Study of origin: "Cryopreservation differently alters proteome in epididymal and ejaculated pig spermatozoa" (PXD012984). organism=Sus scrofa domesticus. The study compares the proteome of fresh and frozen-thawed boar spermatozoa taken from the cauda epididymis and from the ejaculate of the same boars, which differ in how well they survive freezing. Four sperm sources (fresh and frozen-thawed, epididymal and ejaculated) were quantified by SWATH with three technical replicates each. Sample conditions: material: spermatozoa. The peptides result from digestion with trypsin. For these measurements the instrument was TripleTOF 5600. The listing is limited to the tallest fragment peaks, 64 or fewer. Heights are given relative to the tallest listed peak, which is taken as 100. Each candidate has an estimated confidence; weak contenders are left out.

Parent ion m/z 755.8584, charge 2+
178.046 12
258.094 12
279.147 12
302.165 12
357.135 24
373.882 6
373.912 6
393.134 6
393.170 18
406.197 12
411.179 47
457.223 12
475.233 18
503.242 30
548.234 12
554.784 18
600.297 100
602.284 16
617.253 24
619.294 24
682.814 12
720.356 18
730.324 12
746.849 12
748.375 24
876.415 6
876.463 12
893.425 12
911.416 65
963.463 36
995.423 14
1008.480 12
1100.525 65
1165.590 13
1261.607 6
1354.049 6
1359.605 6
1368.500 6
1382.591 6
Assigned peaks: 406.197 (y4) | 503.242 (y5 +P) | 600.297 (y6 +P) | 876.463 (y8 +IY) | 963.463 (y9 +S) | 1100.525 (y10 +H) | 619.294 (y11^2 +H) | 411.179 (b3 +C[Carbamidomethyl]LH) | 548.234 (b4 +H) | 911.416 (b7 +SIY) | 1008.480 (b8 +P) | 682.814 (b12^2) | 393.170 (b3-18) | 617.253 (b5-18) | 893.425 (b7-18) | 746.849 (p-18^2)
Sequence: C[Carbamidomethyl]LHHSIYPPSGDK
How sure: 99%
PTMs: carbamidomethylation on C1
Monoisotopic mass: 1509.7034 Da
Bond coverage: 8 of 12
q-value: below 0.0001
Neutral mass: 1509.702 Da
Order not fixed by the main ion series: C1-L2, I6-Y7, S10-D12